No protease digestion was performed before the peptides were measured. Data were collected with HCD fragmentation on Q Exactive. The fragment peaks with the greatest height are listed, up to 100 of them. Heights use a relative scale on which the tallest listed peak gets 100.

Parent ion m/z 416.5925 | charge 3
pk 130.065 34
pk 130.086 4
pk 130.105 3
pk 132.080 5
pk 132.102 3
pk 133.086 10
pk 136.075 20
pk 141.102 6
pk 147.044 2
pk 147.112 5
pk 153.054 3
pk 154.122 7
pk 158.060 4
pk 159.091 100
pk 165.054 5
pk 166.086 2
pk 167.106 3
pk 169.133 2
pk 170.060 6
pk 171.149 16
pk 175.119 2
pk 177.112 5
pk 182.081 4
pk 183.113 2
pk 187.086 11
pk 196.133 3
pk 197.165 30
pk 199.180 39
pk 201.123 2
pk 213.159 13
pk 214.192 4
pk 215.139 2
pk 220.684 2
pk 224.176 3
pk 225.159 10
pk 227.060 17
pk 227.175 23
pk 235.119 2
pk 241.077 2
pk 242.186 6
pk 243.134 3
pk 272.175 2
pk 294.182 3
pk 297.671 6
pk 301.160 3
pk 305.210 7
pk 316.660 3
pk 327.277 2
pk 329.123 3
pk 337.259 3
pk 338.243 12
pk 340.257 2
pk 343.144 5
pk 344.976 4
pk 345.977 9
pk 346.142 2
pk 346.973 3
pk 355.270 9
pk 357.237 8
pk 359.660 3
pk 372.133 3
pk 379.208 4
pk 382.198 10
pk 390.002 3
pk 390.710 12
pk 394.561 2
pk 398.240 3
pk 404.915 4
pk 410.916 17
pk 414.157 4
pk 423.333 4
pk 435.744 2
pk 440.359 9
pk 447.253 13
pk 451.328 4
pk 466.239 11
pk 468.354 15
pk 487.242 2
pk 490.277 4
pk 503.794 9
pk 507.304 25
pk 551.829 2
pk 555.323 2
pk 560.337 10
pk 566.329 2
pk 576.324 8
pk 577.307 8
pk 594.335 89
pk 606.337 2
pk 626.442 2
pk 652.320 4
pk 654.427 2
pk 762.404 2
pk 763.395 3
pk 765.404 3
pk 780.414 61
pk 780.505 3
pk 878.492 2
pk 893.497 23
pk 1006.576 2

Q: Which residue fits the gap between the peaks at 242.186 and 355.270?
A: The residue mass of leucine or isoleucine (L/I) is 113.084, which matches the gap of 113.084.

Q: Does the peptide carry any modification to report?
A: No reportable modification.

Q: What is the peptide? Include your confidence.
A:
- KILIWSGRFK (confidence 99%)

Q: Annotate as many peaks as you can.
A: 130.086 y1-NH3; 147.112 y1; 159.091 immonium W; 169.133 b3-H2O²⁺; 199.180 IL-CO internal; 214.192 a2; 224.176 b2-H2O; 225.159 b2-NH3; 227.175 IL internal; 242.186 b2; 294.182 y2; 297.671 y5²⁺; 301.160 SGR internal; 327.277 a3; 337.259 b3-H2O; 338.243 b3-NH3; 340.257 ILI internal; 355.270 b3; 382.198 y6-NH3²⁺; 390.710 y6²⁺; 410.916 precursor-NH3³⁺; 440.359 a4; 447.253 y7²⁺; 451.328 b4-NH3; 468.354 b4; 487.242 WSGR internal; 490.277 y4-NH3; 503.794 y8²⁺; 507.304 y4; 551.829 y9-NH3²⁺; 560.337 y9²⁺; 576.324 y5-H2O; 577.307 y5-NH3; 594.335 y5; 626.442 a5; 654.427 b5; 762.404 y6-H2O; 763.395 y6-NH3; 780.414 y6; 893.497 y7; 1006.576 y8

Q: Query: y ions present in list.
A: y1, y2, y4, y5, y6, y7, y8 and y9.